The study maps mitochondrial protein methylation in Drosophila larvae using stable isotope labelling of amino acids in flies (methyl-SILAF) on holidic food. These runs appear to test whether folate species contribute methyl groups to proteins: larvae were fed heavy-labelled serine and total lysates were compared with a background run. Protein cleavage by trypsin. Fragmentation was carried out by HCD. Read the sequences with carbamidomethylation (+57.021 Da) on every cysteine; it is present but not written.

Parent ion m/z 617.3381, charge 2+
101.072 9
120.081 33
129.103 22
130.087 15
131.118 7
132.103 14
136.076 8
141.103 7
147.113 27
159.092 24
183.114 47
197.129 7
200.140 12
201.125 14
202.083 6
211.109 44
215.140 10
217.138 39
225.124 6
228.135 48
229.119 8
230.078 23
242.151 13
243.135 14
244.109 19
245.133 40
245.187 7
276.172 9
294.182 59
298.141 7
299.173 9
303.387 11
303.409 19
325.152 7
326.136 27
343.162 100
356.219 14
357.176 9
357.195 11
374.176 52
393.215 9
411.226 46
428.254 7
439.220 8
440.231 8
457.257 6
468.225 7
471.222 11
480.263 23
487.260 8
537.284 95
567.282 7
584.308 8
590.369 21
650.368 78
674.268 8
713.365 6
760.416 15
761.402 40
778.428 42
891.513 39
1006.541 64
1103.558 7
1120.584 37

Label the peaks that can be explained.
y(1) = 147.113 | y(2) = 294.182 | y(3) = 480.263 | y(4) = 537.284 | y(5) = 650.368 | y(6) = 778.428 | y(7) = 891.513 | y(8) = 1006.541 | y(9) = 1120.584 | b(2) = 228.135 | b(3) = 343.162 | b(5) = 584.308 | y(1)-18 = 129.103 | y(1)-17 = 130.087 | y(2)-18 = 276.172 | y(6)-17 = 761.402 | y(9)-17 = 1103.558 | b(2)-17 = 211.109 | b(3)-18 = 325.152 | b(3)-17 = 326.136 | b(4)-17 = 439.220 | b(5)-17 = 567.282 | a(2) = 200.140 | int(DL-28) = 201.125 | int(ND-28) = 202.083 | int(DL) = 229.119 | int(ND) = 230.078 | int(LQ) = 242.151 | int(GW) = 244.109 | int(QIG) = 299.173 | int(DLQ) = 357.176 | int(IGW) = 357.195 | int(NDLQ) = 471.222 | imm Q = 101.072 | imm F = 120.081 | imm W = 159.092

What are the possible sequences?
LNDLQIGWFK - confident

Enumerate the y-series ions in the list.
y1, y2, y3, y4, y5, y6, y7, y8 and y9.

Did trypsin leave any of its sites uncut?
The peptide contains none.

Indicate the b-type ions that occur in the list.
b2, b3 and b5.